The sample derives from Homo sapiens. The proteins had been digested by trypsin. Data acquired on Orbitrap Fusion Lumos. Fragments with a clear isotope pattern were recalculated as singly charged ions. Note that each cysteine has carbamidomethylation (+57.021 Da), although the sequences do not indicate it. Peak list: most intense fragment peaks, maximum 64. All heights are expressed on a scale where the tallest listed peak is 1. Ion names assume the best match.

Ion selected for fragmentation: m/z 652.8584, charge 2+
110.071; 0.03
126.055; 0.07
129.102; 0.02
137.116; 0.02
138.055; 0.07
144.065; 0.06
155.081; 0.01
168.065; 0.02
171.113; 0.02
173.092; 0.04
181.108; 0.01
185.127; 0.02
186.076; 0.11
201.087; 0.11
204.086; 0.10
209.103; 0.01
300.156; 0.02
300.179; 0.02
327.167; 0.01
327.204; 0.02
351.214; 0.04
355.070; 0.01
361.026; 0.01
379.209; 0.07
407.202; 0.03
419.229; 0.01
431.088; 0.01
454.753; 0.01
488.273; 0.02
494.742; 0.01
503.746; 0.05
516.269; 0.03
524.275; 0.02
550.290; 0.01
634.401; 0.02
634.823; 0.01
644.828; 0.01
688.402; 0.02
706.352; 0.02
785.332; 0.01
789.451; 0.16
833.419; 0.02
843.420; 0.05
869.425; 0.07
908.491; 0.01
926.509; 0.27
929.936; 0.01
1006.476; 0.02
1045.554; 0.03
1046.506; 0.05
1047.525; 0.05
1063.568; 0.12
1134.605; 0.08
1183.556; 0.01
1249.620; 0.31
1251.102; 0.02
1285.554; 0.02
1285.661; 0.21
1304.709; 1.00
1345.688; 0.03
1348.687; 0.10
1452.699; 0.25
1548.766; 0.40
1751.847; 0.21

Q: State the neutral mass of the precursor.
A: 1303.702 Da, from (m/z − 1.00728) × 2.

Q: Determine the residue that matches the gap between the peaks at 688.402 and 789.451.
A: Observed 101.049, residue mass 101.048, matched to threonine (T).

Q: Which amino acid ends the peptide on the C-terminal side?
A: The residue is arginine (R).

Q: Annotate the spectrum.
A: imm H = 110.071, b2 = 171.113, y1 = 185.127, b6-H2O^2 = 300.156, a4 = 351.214, b4 = 379.209, y8-H2O^2 = 454.753, a5 = 488.273, b5 = 516.269, y6 = 688.402, y7 = 789.451, y8-H2O = 908.491, y8 = 926.509, y9-H2O = 1045.554, y9 = 1063.568, y10 = 1134.605, prec = 1304.709

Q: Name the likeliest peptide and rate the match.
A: AVAHHTTAAFIR(+10)
Est. probability: 99%

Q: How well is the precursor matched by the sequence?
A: Error -0.2 ppm vs. calculated m/z 652.8585.